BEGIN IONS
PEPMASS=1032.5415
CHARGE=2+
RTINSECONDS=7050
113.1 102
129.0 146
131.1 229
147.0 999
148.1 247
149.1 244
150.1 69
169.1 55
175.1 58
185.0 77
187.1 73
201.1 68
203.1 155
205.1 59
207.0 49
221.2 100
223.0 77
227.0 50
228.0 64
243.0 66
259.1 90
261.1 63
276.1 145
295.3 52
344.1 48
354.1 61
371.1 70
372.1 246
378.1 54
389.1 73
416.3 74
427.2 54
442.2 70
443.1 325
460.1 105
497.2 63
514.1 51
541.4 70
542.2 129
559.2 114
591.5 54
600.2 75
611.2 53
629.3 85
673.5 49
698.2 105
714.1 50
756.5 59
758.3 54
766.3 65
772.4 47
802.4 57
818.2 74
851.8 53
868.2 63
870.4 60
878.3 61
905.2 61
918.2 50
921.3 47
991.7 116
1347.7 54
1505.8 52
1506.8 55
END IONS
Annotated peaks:
175.1: y1
259.1: b2-NH3 or y2-NH3
276.1: y2
372.1: b3-NH3 or y3-NH3
443.1: b4-NH3 or y4-NH3
460.1: b4 or y4
541.4: b5-H2O
542.2: b5-NH3 or y10^2
559.2: b5
629.3: b6-NH3
758.3: y7
818.2: b8
1347.7: y12
1505.8: y14
1506.8: y14+i
Proposed sequence: QM[Oxidation]LAVSATYPEVLANALTR
Certainty: 98%
Could also be: none
Molecular formula: C90H150N24O29S
Intensity explained: 26%
Bonds covered: 6 of 18
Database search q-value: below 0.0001
Measured neutral mass: 2063.068 Da

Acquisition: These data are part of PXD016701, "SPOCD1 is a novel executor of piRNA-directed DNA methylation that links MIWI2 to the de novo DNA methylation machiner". Source species: Mus musculus. Proteins were subjected to digestion with trypsin. Tandem mass spectra were obtained on Orbitrap Fusion Lumos by means of HCD fragmentation. MS2 resolution: low (0.5 m/z tolerance).